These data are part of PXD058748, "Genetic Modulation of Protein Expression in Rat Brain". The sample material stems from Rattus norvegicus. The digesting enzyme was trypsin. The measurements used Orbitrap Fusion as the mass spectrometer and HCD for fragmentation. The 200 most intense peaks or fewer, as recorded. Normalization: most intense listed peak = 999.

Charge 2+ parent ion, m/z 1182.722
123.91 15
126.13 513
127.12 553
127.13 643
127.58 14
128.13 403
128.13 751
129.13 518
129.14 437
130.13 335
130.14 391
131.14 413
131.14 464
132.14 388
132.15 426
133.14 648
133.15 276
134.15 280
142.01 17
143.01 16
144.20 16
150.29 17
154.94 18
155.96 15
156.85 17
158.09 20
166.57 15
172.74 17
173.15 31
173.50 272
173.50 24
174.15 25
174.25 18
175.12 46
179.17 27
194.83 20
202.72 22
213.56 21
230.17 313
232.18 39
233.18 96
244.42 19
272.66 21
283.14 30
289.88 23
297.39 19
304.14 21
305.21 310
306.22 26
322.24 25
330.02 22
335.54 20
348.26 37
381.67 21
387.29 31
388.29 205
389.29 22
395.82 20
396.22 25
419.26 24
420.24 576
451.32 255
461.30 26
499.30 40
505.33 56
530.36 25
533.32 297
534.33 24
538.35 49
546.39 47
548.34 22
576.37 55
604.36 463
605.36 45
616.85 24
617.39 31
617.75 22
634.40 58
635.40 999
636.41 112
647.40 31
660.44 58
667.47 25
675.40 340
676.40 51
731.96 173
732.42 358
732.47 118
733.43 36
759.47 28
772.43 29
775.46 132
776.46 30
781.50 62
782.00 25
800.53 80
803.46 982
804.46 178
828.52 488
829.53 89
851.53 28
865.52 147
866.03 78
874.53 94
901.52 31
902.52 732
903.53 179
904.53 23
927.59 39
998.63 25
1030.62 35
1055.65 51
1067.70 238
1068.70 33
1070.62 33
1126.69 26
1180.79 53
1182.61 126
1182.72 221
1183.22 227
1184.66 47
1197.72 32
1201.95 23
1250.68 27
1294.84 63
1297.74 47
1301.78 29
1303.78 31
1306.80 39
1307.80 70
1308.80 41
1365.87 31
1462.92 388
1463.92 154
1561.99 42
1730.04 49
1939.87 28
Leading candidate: [TMTpro]-DLAAGAVPANLK[TMTpro]PSK[TMTpro] - 0.99
Modifications: a TMTpro tag on the N-terminus, a TMTpro tag on K12 and a TMTpro tag on K15; Molecular formula: C88[13C]21H185N21[15N]6O29; Theoretical neutral mass: 2363.4358 Da; Share of listed intensity explained: 86%; Bonds covered: 14 of 14; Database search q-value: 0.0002; Precursor neutral mass: 2363.429 Da; Residues whose order the peaks leave open: none
Explained peaks: 451.32 y(1); 538.35 y(2); 635.40 y(3); 1067.70 y(4); 1180.79 y(5); 1294.84 y(6); 1365.87 y(7); 1462.92 y(8); 731.96 y(8)++; 1561.99 y(9); 781.50 y(9)++; 420.24 b(1); 533.32 b(2); 604.36 b(3); 675.40 b(4); 732.42 b(5); 803.46 b(6); 902.52 b(7); 1070.62 b(9); 1184.66 b(10); 1297.74 b(11); 1730.04 b(12); 865.52 b(12)++; 617.39 y(3)-H2O; 505.33 a(2); 576.37 a(3); 647.40 a(4); 775.46 a(6); 874.53 a(7); 1182.72 precursor++; 283.14 int(PAN); 396.22 int(PANL); 530.36 int(K[TMTpro]P); 546.39 int(LK[TMTpro]); 660.44 int(NLK[TMTpro]); 828.52 int(PANLK[TMTpro]); 305.21 tag ion; 126.13 reporter ion; 127.12 reporter ion; 127.13 reporter ion; 128.13 reporter ion; 128.13 reporter ion; 129.13 reporter ion; 129.14 reporter ion; 130.13 reporter ion; 130.14 reporter ion; 131.14 reporter ion; 131.14 reporter ion; 132.14 reporter ion; 132.15 reporter ion; 133.14 reporter ion; 133.15 reporter ion; 134.15 reporter ion; 306.22 tag ion 13C; 534.33 b(2) 13C; 605.36 b(3) 13C; 636.41 y(3) 13C; 676.40 b(4) 13C; 732.47 y(8)++ 13C; 733.43 b(5) 13C; 776.46 a(6) 13C; 782.00 y(9)++ 13C; 804.46 b(6) 13C; 829.53 int(PANLK[TMTpro]) 13C; 866.03 b(12)++ 13C; 903.53 b(7) 13C; 904.53 b(7) 13C2; 1068.70 y(4) 13C; 1183.22 precursor++ 13C; 1463.92 y(8) 13C